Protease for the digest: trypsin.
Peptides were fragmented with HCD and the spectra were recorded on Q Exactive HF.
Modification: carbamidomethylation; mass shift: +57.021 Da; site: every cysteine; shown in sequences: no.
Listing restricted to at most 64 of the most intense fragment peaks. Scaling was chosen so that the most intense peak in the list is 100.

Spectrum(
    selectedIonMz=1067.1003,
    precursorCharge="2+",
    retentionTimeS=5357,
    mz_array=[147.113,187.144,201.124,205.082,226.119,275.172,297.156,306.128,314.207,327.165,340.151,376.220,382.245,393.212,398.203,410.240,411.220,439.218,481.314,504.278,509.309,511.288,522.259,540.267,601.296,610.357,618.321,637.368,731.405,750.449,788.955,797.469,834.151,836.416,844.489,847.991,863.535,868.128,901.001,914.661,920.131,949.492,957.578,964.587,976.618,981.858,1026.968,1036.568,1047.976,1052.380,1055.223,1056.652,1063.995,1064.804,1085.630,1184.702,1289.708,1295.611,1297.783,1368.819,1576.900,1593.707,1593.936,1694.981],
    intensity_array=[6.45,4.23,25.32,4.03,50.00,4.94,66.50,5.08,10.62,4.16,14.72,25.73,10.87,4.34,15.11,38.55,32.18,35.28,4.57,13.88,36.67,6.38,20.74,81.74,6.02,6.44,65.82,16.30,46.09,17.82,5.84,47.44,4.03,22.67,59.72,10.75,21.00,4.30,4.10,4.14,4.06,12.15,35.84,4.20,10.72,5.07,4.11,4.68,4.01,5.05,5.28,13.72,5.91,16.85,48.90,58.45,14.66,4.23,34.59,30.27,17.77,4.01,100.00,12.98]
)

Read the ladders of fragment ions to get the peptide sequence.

Neutral mass 2132.186 Da (precursor m/z 1067.1003, 2+).

y ions, from the C-terminus, starting at water plus a proton (19.018):
y1 147.113: +128.095 = K
y2 275.172: +128.059 = Q
y3 376.220: +101.048 = T
y4 504.278: +128.058 = Q
y5 618.321: +114.043 = N
y6 731.405: +113.084 = L/I
y7 844.489: +113.084 = L/I
y8 957.578: +113.089 = L/I
y9 1085.630: +128.052 = Q
y10 1184.702: +99.072 = V
y11 1297.783: +113.081 = L/I
y12 1368.819: +71.036 = A
y14 1593.936: +225.117 = a gap consistent with P + Q
y15 1694.981: +101.045 = T
Intact peptide (MH+) less the final y ion: 438.21 = a gap, not read here

Reading the b ions from the N-terminus, with a proton (1.007) as the start:
b 340.151: +339.144 = a gap, not read here
b 439.218: +99.067 = V
b 540.267: +101.049 = T
b 836.416: +296.149 = a gap, not read here
b 949.492: +113.076 = L/I
b 1289.708: +340.216 = a gap, not read here

Sequence with mass gaps: <339.144>VT<225.117>ALVQLLLNQTQK. Each L may be isoleucine.

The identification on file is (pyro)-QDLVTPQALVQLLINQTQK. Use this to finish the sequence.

(pyro)-QDL weighs 339.143, for the gap of 339.144.
PQ weighs 225.111, for the gap of 225.117.
The whole peptide comes to 2132.184 Da, against 2132.186 measured.

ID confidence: 0.99
Ion assignments: y1 at 147.11, int. VT at 201.12, int. PQ at 226.12, y2 at 275.17, int. PQA at 297.16, int. LVT at 314.21, int. TPQ at 327.17, b3 at 340.15, y3 at 376.22, int. TPQA at 398.20, int. PQAL at 410.24, b4 at 439.22, y4 at 504.28, int. PQALV at 509.31, b5-H2O at 522.26, b5 at 540.27, y5-NH3 at 601.30, y5 at 618.32, int. PQALVQ at 637.37, y6 at 731.41, y14-NH3²⁺ at 788.96, y14²⁺ at 797.47, b8 at 836.42, y7 at 844.49, y15²⁺ at 847.99, b9 at 949.49, y8 at 957.58, y9 at 1085.63, y10 at 1184.70, b12 at 1289.71, y11 at 1297.78, y12 at 1368.82, y14-NH3 at 1576.90, y14 at 1593.94, y15 at 1694.98